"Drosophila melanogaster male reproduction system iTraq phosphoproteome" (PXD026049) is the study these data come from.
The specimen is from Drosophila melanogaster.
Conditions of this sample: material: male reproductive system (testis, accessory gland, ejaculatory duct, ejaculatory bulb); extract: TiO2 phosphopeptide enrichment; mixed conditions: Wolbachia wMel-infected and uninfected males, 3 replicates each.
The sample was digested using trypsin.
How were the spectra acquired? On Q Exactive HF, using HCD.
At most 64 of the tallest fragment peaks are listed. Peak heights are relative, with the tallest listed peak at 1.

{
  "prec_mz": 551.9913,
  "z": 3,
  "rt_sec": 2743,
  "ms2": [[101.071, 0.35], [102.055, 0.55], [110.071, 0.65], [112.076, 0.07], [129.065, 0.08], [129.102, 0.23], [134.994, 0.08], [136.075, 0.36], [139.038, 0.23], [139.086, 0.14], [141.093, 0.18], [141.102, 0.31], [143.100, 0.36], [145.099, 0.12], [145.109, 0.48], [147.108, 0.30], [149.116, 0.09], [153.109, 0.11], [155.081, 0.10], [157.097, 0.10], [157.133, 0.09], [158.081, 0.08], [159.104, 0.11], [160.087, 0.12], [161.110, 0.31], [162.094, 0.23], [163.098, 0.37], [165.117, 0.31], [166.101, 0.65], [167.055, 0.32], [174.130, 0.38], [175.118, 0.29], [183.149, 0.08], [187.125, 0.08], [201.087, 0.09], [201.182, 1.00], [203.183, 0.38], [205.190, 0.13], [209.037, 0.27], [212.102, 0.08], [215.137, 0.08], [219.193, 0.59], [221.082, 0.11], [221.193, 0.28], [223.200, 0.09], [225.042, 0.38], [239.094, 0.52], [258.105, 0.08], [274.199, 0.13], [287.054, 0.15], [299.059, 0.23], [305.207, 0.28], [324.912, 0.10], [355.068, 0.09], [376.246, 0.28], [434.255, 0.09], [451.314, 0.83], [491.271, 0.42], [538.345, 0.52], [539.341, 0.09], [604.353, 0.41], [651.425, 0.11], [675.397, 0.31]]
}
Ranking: {"(+304.21)-ADLAEQAISK(+304.21)": "99%"}
Modifications: an iTRAQ 8-plex tag on the N-terminus and an iTRAQ 8-plex tag on K10
Molecular formula: C58[13C]14H124N18[15N]2O23
Theoretical neutral mass: 1652.9559 Da
Cleavages seen: 7 of 9
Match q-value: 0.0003
Neutral mass: 1652.952 Da
Interpreted peaks:
mz,ion
101.071,Q immonium
102.055,E immonium
305.207,cleaved tag
376.246,b(1)
451.314,y(1)
491.271,b(2)
538.345,y(2)
604.353,b(3)
651.425,y(3)
675.397,b(4)